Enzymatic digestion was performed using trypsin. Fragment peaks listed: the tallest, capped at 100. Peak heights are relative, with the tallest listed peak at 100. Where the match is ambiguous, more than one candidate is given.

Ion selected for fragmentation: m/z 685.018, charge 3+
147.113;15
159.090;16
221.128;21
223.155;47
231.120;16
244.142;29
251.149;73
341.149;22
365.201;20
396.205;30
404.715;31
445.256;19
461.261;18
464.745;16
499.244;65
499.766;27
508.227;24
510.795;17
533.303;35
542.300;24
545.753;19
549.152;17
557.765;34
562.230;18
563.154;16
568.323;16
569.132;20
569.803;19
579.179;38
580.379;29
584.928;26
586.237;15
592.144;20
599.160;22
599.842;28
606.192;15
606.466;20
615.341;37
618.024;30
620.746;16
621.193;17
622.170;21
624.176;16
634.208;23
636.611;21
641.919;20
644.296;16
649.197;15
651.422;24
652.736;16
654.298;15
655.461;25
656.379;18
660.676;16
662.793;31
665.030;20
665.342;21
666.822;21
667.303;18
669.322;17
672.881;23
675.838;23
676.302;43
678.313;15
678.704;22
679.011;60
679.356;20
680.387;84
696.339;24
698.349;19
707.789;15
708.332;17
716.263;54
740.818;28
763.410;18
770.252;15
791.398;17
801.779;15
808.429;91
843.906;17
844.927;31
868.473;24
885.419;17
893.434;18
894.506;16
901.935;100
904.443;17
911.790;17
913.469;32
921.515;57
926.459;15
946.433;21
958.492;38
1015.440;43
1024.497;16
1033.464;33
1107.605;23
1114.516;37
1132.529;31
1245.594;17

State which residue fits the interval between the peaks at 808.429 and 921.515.
Gap of 113.086 observed, consistent with residue mass 113.084 for leucine or isoleucine (L/I).

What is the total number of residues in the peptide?
It has 17 residues.

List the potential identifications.
HLNYTSETSVLQFTERK
Confidence: 0.99

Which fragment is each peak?
| m/z | ion |
|---|---|
| 147.113 | y1 |
| 223.155 | a2 |
| 251.149 | b2 |
| 396.205 | y6-NH3++ |
| 404.715 | y6++ |
| 461.261 | y7++ |
| 508.227 | b9-H2O++ |
| 510.795 | y8++ |
| 533.303 | y4 |
| 557.765 | b10-H2O++ |
| 679.011 | precursor-H2O+++ |
| 763.410 | y13++ |
| 791.398 | y6-NH3 |
| 808.429 | y6 |
| 844.927 | y14++ |
| 893.434 | y15-NH3++ |
| 901.935 | y15++ |
| 921.515 | y7 |
| 946.433 | b8 |
| 958.492 | y16++ |
| 1015.440 | b9-H2O |
| 1033.464 | b9 |
| 1107.605 | y9 |
| 1114.516 | b10-H2O |
| 1132.529 | b10 |
| 1245.594 | b11 |

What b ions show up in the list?
b2, b8, b9, b10 and b11.

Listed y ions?
y1, y4, y6, y7, y8, y9, y13, y14, y15 and y16.

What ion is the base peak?
m/z 901.935 represents y15++, namely the last 15 residues (NYTSETSVLQFTERK), charge 2+.

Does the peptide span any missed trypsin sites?
Count: 1. Location: after R16.